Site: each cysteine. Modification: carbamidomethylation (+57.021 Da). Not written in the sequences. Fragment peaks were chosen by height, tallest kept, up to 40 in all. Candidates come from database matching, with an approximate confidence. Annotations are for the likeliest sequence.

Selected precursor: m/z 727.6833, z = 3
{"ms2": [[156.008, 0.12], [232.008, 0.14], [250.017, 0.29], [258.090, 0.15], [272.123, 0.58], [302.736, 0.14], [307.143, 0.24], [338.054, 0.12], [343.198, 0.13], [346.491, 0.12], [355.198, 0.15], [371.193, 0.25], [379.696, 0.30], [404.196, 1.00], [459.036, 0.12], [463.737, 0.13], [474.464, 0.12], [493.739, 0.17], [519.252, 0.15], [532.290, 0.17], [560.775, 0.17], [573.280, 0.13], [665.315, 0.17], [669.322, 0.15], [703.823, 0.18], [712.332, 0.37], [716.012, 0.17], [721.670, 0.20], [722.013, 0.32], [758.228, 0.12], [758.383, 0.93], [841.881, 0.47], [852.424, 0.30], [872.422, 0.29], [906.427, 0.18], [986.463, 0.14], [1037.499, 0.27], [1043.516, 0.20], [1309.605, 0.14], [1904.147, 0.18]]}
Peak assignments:
307.14 → y(2) +CK
404.20 → y(3) +P
532.29 → y(4) +K
758.38 → y(6) +PE
379.70 → y(6) 2+
872.42 → y(7) +N
986.46 → y(8) +N
493.74 → y(8) 2+
665.32 → y(12) 2+
841.88 → y(15) 2+ +HTD
272.12 → b(3) +AAE
371.19 → b(4) +V
852.42 → b(8)
1037.50 → b(10) +GQ
519.25 → b(10) 2+
1309.61 → b(13) +TGN
712.33 → b(14) 2+ +N
560.78 → b(11)-H2O 2+
703.82 → b(14)-NH3 2+
343.20 → a(4)
721.67 → precursor-H2O 3+
722.01 → precursor-NH3 3+
258.09 → int PC
355.20 → int PEK
Putative peptide: AAEVKHTDGQTGNNPEKPCK (0.99)
Monoisotopic mass: 2180.0280 Da; Share of listed intensity explained: 75%; Protein: RE1-silencing transcription factor (Rest, Q8VIG1); Location: 499-518; Species: Mus musculus; Order taken from the database: A1-E3, H6-D8, G9-Q10, T11-G12, P15-E16, C19-K20

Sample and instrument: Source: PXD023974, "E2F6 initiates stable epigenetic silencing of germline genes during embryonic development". The sample material stems from Mus musculus. Mass spectrometer: Q Exactive Plus.